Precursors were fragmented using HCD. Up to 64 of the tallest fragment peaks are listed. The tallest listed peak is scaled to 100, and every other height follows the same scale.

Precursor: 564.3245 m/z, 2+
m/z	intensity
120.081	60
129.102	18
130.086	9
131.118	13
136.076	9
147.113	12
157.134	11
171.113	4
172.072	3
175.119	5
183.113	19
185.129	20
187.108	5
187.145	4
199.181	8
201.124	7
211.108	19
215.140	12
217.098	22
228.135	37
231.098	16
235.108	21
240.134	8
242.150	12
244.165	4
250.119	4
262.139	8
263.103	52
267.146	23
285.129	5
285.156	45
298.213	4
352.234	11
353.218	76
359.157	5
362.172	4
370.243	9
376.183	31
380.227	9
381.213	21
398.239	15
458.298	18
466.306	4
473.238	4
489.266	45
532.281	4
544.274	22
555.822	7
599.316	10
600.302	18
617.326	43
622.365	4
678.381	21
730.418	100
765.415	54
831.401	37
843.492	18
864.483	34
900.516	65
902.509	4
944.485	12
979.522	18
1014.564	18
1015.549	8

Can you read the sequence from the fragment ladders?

Precursor m/z 564.3245 at 2+ works out to 1126.634 Da neutral mass.

The y ions, taken from the C-terminus, build up from water plus a proton (19.018):
y1 147.113: +128.095 = K
y2 262.139: +115.026 = D
y3 376.183: +114.044 = N
y4 489.266: +113.083 = L/I
y5 617.326: +128.060 = Q
y6 730.418: +113.092 = L/I
y7 843.492: +113.074 = L/I
y8 900.516: +57.024 = G
y9 1014.564: +114.048 = N
Subtracting the last y ion from MH+: 113.08 = L/I

b series (read from the N-terminus; start 1.007, a proton):
b2 228.135: +227.128 = a gap that may be A + R, or L/I + N, or Q + V (this step gives no order)
b3 285.156: +57.021 = G
b4 398.239: +113.083 = L/I

The peptide matched here is LNGLLQINDK; its mass is calculated as 1126.635 Da. These steps cannot tell L from I.

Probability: 99%
What each peak is: 730.418 (y6) | 900.516 (y8) | 489.266 (y4) | 285.156 (b3) | 617.326 (y5) | 228.135 (b2) | 376.183 (y3) | 267.146 (b3-H2O) | 381.213 (b4-NH3) | 211.108 (b2-NH3) | 600.302 (y5-NH3) | 843.492 (y7) | 129.102 (y1-H2O) | 1014.564 (y9) | 398.239 (b4) | 147.113 (y1) | 242.150 (int. LQ) | 599.316 (y5-H2O) | 370.243 (a4) | 380.227 (b4-H2O) | 130.086 (y1-NH3) | 262.139 (y2) | 359.157 (y3-NH3) | 622.365 (b6-NH3) | 171.113 (int. GL) | 172.072 (int. NG)